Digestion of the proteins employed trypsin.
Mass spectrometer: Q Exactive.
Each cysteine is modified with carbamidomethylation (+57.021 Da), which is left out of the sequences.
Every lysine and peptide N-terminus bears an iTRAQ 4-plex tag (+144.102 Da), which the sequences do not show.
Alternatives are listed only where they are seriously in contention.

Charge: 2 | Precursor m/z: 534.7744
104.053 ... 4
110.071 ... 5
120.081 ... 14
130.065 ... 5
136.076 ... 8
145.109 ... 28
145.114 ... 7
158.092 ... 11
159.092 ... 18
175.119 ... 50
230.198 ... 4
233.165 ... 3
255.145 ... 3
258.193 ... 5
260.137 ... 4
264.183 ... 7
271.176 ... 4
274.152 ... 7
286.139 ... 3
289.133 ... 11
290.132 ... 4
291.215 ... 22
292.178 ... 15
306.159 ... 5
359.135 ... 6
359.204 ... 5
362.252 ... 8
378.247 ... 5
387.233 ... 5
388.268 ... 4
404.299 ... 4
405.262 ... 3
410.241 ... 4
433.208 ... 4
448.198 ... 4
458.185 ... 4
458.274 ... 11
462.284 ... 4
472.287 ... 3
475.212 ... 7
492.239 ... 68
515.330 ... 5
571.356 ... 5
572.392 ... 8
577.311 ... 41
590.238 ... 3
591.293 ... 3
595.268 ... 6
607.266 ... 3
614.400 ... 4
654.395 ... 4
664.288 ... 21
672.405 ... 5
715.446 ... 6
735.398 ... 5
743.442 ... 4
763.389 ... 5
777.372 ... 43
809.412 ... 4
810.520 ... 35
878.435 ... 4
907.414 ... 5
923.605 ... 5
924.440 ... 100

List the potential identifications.
FLGDWMR
Posterior probability: 99%

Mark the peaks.
y3 (492.239); y1 (175.119); y6 (777.372); b4 (577.311); cleaved tag (145.109); y5 (664.288); imm(W) (159.092); b1 (292.178); imm(F) (120.081); y2-NH3 (289.133); y1-NH3 (158.092); a1 (264.183); y3-NH3 (475.212); internal GDW (359.135); b5 (763.389); y2 (306.159); a5 (735.398); b3 (462.284); imm(M) (104.053); b2 (405.262); y4 (607.266); internal LGD (286.139); y4-NH3 (590.238)

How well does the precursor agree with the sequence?
Since the calculated m/z is 534.7745, the error works out to -0.2 ppm.

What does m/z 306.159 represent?
m/z 306.159 is due to y2, that is, the last 2 residues (MR), charge 1+.